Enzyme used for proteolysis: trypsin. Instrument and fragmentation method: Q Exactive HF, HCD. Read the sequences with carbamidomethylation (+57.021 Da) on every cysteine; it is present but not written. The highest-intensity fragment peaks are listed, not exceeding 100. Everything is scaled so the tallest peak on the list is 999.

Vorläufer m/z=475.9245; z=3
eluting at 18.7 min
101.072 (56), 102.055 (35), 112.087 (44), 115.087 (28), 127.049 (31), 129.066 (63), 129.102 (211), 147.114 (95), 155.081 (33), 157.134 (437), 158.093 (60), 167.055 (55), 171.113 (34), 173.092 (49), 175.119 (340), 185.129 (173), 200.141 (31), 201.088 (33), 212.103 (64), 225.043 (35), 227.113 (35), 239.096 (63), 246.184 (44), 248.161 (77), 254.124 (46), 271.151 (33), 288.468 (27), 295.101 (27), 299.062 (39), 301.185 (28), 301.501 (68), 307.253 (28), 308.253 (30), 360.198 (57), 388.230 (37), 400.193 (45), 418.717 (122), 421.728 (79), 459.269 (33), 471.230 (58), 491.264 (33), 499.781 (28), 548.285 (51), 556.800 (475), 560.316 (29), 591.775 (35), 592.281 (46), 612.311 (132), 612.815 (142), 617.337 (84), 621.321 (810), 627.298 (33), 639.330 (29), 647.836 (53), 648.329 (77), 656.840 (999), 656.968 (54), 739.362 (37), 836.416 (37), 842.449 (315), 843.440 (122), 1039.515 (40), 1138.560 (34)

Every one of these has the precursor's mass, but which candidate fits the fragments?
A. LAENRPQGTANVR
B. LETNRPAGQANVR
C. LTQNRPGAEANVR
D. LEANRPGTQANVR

A. Number of matched b and y ions: 12 for A, 4 for B, 4 for C and 8 for D.

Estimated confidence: near certain, 99%
Fragment ions:
y12(2+): 656.840
y11(2+): 621.321
y10(2+): 556.800
a2: 157.134
y1: 175.119
y8: 842.449
b2: 185.129
y11-18(2+)+i: 612.815
y11-18(2+): 612.311
y6: 617.337
y8(2+): 421.728
y12-17(2+): 648.329
y1-17: 158.093
int(AENR): 471.230
immonium Q: 101.072
y12-18(2+): 647.836
y10-17(2+): 548.285
int(TA): 173.092
int(ENR): 400.193
immonium R-17: 112.087
y3: 388.230
immonium E: 102.055
int(TA-18): 155.081
y4: 459.269
int(NR): 271.151
y9-17(2+): 491.264
int(AE): 201.088
y5: 560.316
y9(2+): 499.781